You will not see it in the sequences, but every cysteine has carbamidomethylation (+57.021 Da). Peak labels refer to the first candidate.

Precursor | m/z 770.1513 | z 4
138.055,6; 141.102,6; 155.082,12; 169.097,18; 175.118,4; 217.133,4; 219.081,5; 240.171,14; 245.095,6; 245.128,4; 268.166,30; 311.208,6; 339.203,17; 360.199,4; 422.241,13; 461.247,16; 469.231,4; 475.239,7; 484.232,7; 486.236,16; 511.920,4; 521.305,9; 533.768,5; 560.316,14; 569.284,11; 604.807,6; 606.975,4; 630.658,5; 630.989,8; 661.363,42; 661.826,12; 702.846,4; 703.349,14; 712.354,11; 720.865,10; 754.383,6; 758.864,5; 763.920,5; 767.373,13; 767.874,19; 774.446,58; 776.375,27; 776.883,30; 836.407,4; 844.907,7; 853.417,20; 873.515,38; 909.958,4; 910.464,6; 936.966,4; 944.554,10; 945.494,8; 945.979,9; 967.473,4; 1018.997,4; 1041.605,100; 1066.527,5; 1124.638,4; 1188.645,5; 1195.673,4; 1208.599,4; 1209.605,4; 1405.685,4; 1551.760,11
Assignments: internal PA-CO (141.10), internal PG (155.08), internal PA (169.10), y1 (175.12), a2 (217.13), internal AM[Oxidation] (219.08), internal M[Oxidation]P (245.10), b2 (245.13), internal PGL (268.17), internal PGLA (339.20), y3 (360.20), y4 (461.25), b9²⁺ (484.23), internal PGLAM[Oxidation] (486.24), y10²⁺ (521.31), b10²⁺ (533.77), y5 (560.32), b11²⁺ (569.28), b12²⁺ (604.81), y6 (661.36), b13²⁺ (661.83), b14-H2O²⁺ (703.35), b14²⁺ (712.35), y15²⁺ (763.92), b15-H2O²⁺ (767.37), b15-NH3²⁺ (767.87), y7 (774.45), b15²⁺ (776.38), b15²⁺ 13C (776.88), b17-NH3²⁺ (844.91), b17²⁺ (853.42), y8 (873.52), b18²⁺ (909.96), b18²⁺ 13C (910.46), b19-NH3²⁺ (936.97), y9 (944.55), b9 (967.47), b20²⁺ (1019.00), y10 (1041.61), b10 (1066.53), y11-CH4SO (1124.64), y11 (1188.65), y12-CH4SO (1195.67), b12 (1208.60), b12 13C (1209.61), b14-H2O (1405.69), b15 (1551.76)
Sequences that fit:
  FPSNSPVTHVAANTQPGLAM[Oxidation]PAVITVTANR | 0.99
Chemical formula: C134H217N39O42S
Calculated mass: 3076.5764 Da
Mass error: -0.1 ppm
Share of listed intensity explained: 85%
Cleavages seen: 20 of 29
From protein: Lipopolysaccharide-responsive and beige-like anchor protein (Lrba, Q9ESE1)
Position in protein: 2507-2536
Organism: Mus musculus
Residues the ladder does not order: F1-P2, S3-H9, P16-G17, A28-N29

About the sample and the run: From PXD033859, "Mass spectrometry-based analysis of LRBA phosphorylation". The sample was obtained from Mus musculus. Experimental condition: strain: HEK293T; extract: trypsin digest. Proteolytic enzyme: trypsin. Acquisition was done on Orbitrap Fusion Lumos.